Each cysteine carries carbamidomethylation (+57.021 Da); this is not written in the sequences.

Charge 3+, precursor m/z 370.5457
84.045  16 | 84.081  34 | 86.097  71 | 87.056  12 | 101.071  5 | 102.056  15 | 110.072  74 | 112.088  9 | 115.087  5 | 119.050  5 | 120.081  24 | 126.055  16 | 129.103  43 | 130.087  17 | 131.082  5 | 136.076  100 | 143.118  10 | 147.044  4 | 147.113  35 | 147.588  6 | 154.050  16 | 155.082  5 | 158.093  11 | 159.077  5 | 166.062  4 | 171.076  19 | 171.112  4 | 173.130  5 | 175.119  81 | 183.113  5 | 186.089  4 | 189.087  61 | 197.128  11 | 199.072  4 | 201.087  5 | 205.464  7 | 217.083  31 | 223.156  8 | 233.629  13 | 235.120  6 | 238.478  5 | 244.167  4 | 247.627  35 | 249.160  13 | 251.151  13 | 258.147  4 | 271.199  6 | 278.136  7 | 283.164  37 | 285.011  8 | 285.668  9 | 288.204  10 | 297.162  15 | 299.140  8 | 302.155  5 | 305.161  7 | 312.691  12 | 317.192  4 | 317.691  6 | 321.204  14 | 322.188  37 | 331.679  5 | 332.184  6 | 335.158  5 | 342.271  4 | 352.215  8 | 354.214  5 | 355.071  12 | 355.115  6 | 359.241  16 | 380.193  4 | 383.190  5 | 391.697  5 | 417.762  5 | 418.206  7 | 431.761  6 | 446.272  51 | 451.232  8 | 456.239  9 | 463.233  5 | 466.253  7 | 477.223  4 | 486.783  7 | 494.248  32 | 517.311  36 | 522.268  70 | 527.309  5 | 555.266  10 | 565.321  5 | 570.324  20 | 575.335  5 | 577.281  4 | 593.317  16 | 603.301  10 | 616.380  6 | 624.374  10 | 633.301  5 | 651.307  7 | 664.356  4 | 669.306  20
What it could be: {"HRAEVASALR": 0.99}
PTMs: none | Formula: C46H80N18O14 | Theoretical neutral mass: 1108.6101 Da | Precursor mass error: +4.6 ppm | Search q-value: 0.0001 | From protein: Autophagy-related protein 9A (ATG9A, Q7Z3C6) | Location: 644-653 | Protein's organism: Homo sapiens
What each peak is:
ion	m/z
E-H2O immonium	84.045
L/I immonium	86.097
E immonium	102.056
H immonium	110.072
R-NH3 immonium	112.088
b2²⁺	147.588
y1-NH3	158.093
y1	175.119
b4²⁺	247.627
int VAS	258.147
y2	288.204
b5²⁺	297.162
y3	359.241
y4	446.272
a4	466.253
b4-NH3	477.223
y9²⁺	486.783
b4	494.248
y5	517.311
a5	565.321
b5	593.317
y6	616.380
b6	664.356

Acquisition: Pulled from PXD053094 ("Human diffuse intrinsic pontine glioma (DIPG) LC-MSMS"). The sample is from Homo sapiens. Sample conditions: material: anti-Flag immunoprecipitate from whole-cell lysate; extract: Flag affinity pull-down, SDS-PAGE gel bands. Protease used: trypsin. Fragmentation by HCD; spectra measured on Q Exactive HF.